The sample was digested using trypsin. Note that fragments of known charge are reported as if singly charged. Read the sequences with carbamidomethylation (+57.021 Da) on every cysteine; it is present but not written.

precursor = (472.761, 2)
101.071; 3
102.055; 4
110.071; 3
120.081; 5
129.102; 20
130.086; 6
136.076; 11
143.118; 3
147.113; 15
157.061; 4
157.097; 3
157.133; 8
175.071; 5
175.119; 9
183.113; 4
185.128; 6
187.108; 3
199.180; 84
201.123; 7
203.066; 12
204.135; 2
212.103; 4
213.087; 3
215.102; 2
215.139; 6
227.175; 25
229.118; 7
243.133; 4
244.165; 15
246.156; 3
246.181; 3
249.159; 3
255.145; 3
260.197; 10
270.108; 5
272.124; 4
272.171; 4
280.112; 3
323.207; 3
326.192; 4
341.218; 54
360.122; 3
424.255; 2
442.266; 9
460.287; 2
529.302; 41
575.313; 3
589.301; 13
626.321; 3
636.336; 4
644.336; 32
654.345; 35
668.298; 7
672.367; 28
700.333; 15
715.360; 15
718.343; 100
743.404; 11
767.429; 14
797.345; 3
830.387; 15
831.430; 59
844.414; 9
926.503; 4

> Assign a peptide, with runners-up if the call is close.
LLEM(ox)TPPK (prob. 0.99)

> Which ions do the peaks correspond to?
y_6 at 718.343, a_2 at 199.180, y_7 at 831.430, y_3 at 341.218, y_6-64 at 654.345, b_2 at 227.175, y_1-18 at 129.102, y_2 at 244.165, y_1 at 147.113, y_6-18 at 700.333, y_7-64 at 767.429, y_5 at 589.301, y_4 at 442.266, int LE-28 at 215.139, y_1-17 at 130.086, imm E at 102.055, int LE at 243.133, y_3-18 at 323.207, y_4-18 at 424.255